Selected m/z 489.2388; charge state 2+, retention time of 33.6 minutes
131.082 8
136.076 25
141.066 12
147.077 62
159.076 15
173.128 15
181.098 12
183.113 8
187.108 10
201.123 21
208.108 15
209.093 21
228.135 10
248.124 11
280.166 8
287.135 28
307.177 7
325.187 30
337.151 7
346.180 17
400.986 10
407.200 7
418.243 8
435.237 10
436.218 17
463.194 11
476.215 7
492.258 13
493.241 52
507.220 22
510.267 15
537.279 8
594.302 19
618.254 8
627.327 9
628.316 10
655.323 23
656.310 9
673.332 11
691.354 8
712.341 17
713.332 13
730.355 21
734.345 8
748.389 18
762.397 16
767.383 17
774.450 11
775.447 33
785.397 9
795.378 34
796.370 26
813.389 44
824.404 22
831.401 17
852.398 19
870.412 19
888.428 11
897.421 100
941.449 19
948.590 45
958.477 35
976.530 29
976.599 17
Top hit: QPVQGYGTGA
Certainty: confident, 99%
Alternatives: none found
Modified residues: none | Formula: C42H64N12O15 | Organism: Homo sapiens | Neutral mass: 976.463 Da
Fragment assignments: [(147.08, "y2"), (248.12, "y3"), (325.19, "b3"), (510.27, "b5"), (673.33, "b6"), (730.36, "b7"), (831.40, "b8"), (888.43, "b9"), (287.14, "y4-H2O"), (507.22, "y6-H2O"), (734.35, "y8-H2O"), (208.11, "b2-H2O"), (209.09, "b2-NH3"), (307.18, "b3-H2O"), (435.24, "b4-H2O"), (436.22, "b4-NH3"), (492.26, "b5-H2O"), (493.24, "b5-NH3"), (655.32, "b6-H2O"), (656.31, "b6-NH3"), (712.34, "b7-H2O"), (713.33, "b7-NH3"), (813.39, "b8-H2O"), (870.41, "b9-H2O"), (131.08, "int GT-CO"), (141.07, "int GT-H2O"), (159.08, "int GT"), (228.14, "int VQ"), (136.08, "imm(Y)")]

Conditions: Sample: Homo sapiens. Proteolytic digestion was not part of the sample preparation. Instrument | Orbitrap Ascend.